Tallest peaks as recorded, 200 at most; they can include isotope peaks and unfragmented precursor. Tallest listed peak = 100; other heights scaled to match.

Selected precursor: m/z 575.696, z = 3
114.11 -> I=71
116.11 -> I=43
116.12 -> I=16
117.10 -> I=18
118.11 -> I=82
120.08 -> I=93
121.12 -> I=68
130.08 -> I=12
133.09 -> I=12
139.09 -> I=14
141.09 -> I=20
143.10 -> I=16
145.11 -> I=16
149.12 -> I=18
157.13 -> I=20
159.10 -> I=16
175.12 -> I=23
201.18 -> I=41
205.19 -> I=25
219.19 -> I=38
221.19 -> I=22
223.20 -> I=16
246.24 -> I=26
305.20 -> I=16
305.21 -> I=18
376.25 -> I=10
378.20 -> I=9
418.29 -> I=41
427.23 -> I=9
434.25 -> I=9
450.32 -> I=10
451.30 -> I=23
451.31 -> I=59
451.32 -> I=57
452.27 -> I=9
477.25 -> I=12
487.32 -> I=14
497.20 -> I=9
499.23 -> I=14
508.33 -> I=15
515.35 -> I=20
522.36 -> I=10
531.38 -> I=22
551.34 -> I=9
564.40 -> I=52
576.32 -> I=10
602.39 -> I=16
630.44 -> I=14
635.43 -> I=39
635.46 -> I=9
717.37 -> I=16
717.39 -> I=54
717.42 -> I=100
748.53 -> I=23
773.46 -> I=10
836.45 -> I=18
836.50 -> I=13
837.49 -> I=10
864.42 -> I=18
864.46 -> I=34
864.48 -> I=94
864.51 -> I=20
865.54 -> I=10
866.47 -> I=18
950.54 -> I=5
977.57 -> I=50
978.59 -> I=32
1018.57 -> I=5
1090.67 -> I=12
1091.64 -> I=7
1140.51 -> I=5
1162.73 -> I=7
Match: [iTRAQ8plex]-PLSDFILALK[iTRAQ8plex]
Match confidence: confident
Also possible: none in contention
Chemical formula: C68[13C]14H137N17[15N]2O20
Calculated monoisotopic mass: 1724.0698 Da
Intensity explained: 42%
Bonds covered: 8 of 9
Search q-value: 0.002
From protein: Mitochondrial chaperone BCS1 (BCS1L, A0ABI7YQZ1)
Protein positions: 2-11
Observed mass: 1724.066 Da
Order not fixed by the main ion series: P1-L2
Interpreted peaks:
- reporter ion, 114.11
- reporter ion, 116.11
- reporter ion, 116.12
- reporter ion, 117.10
- reporter ion, 118.11
- reporter ion, 121.12
- whole tag, 305.21
- y1, 451.32
- b2, 515.35
- y2, 564.40
- b3, 602.39
- y3, 635.43
- b4, 717.42
- y4, 748.53
- b5, 864.48
- b6, 977.57

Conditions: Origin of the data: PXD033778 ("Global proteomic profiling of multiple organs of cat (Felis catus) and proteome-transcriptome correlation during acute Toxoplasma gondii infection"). Organism: Felis catus. The protein sample was treated with trypsin for digestion. Data acquired on TripleTOF 5600.